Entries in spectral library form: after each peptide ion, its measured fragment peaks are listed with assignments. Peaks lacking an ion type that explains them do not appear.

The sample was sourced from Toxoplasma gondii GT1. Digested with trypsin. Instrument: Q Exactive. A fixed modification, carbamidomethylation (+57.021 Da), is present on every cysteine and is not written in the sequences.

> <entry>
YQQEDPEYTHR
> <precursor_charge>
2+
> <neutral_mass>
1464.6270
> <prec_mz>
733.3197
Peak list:
101.071 65 "Q immonium"
110.071 22 "H immonium"
136.076 489 "Y immonium"
175.119 136 "y1+"
199.107 19 "internal PE-CO"
227.103 33 "internal PE"
240.097 61 "internal QE-H2O"
257.125 27 "internal QQ"
258.107 46 "internal QE"
264.135 19 "a2+"
275.102 121 "b2-NH3+"
292.129 284 "b2+"
312.176 59 "y2+"
355.122 52 "internal QED-H2O"
373.134 87 "internal QED"
401.697 95 "y6++"
403.160 35 "b3-NH3+"
413.225 98 "y3+"
420.186 62 "b3+"
576.289 129 "y4+"
578.753 90 "y9-H2O++"
642.782 68 "y10-H2O++"
643.275 80 "y10-NH3++"
647.228 19 "b5-NH3+"
664.251 37 "b5+"
705.333 37 "y5+"
724.319 23 "p-H2O++"
724.814 23 "p-NH3++"
784.373 27 "y6-H2O+"
785.360 33 "y6-NH3+"
802.384 999 "y6+"
917.413 175 "y7+"
1029.428 19 "y8-NH3+"
1046.452 203 "y8+"
1157.489 109 "y9-NH3+"
1174.512 338 "y9+"
1285.530 30 "y10-NH3+"
Match probability: 99%

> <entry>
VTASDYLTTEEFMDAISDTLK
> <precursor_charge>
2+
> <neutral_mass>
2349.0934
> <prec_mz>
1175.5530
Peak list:
173.092 93 "internal TA"
173.128 99 "a2+"
183.112 148 "b2-H2O+"
201.122 162 "b2+"
254.148 150 "b3-H2O+"
277.153 72 "internal YL"
279.095 67 "internal DY"
361.242 157 "y3+"
366.128 137 "internal SDY"
375.151 157 "internal TASD"
392.180 126 "internal DYL"
437.165 73 "internal ASDY"
456.208 136 "b5-H2O+"
474.217 131 "b5+"
476.267 151 "y4+"
479.209 77 "internal SDYL"
545.298 66 "y5-H2O+"
563.303 741 "y5+"
609.285 68 "a6+"
619.272 196 "b6-H2O+"
637.278 145 "b6+"
676.381 175 "y6+"
732.347 183 "b7-H2O+"
747.420 468 "y7+"
750.364 166 "b7+"
833.387 86 "b8-H2O+"
862.445 310 "y8+"
993.491 400 "y9+"
1140.561 472 "y10+"
1269.600 539 "y11+"
1398.632 399 "y12+"
1499.685 624 "y13+"
1582.731 88 "y14-H2O+"
1600.738 999 "y14+"
1696.814 95 "y15-NH3+"
1713.835 406 "y15+"
1876.873 111 "y16+"
1877.881 188 "y16+ iso1"
Match probability: 99%

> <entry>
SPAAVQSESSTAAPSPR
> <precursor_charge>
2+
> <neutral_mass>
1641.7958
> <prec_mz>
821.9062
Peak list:
157.098 122 "a2+"
169.097 62 "internal PA"
175.119 83 "y1+"
185.092 161 "b2+"
238.118 144 "b3-H2O+"
240.134 171 "internal PAA"
256.129 478 "b3+"
272.172 70 "y2+"
299.171 173 "a4+"
309.157 82 "b4-H2O+"
327.166 806 "b4+"
339.202 64 "internal PAAV"
398.241 237 "a5+"
408.223 87 "b5-H2O+"
426.235 454 "b5+"
456.256 443 "y4+"
527.294 203 "y5+"
536.283 70 "b6-H2O+"
554.293 112 "b6+"
598.333 111 "y6+"
600.287 49 "y12-H2O++"
699.380 102 "y7+"
770.369 47 "b8+"
786.413 165 "y8+"
812.894 70 "p-H2O++"
813.386 89 "p-NH3++"
873.444 354 "y9+"
1002.484 241 "y10+"
1089.518 859 "y11+"
1187.552 53 "b13+"
1199.571 140 "y12-H2O+"
1200.550 247 "y12-NH3+"
1217.577 999 "y12+"
1316.645 516 "y13+"
1387.683 187 "y14+"
1458.715 93 "y15+"
Match probability: 99%

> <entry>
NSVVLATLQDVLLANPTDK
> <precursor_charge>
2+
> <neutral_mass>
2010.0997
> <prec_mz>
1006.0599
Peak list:
147.112 69 "y1+"
185.165 77 "internal VL-CO"
202.082 243 "b2+"
213.159 107 "internal VL"
215.139 124 "internal TL"
262.140 68 "y2+"
268.166 99 "internal SVV-H2O"
273.155 147 "a3+"
283.139 356 "b3-H2O+"
286.176 87 "internal SVV"
301.150 999 "b3+"
357.178 188 "internal LQD"
400.219 423 "b4+"
442.228 113 "y4-H2O+"
456.242 82 "internal LQDV"
460.239 749 "y4+"
495.291 90 "b5-H2O+"
513.300 112 "b5+"
556.269 75 "y5-H2O+"
566.327 69 "b6-H2O+"
567.311 80 "b6-NH3+"
574.281 500 "y5+"
584.340 102 "b6+"
645.319 482 "y6+"
667.377 140 "b7-H2O+"
758.405 408 "y7+"
780.459 97 "b8-H2O+"
871.487 296 "y8+"
970.554 184 "y9+"
1085.579 297 "y10+"
1196.621 173 "y11-NH3+"
1213.636 437 "y11+"
1326.724 291 "y12+"
1427.773 496 "y13+"
1480.786 90 "y14-H2O+"
1481.773 91 "y14-NH3+"
1498.807 470 "y14+"
1611.890 352 "y15+"
1710.968 144 "y16+"
Match probability: 99%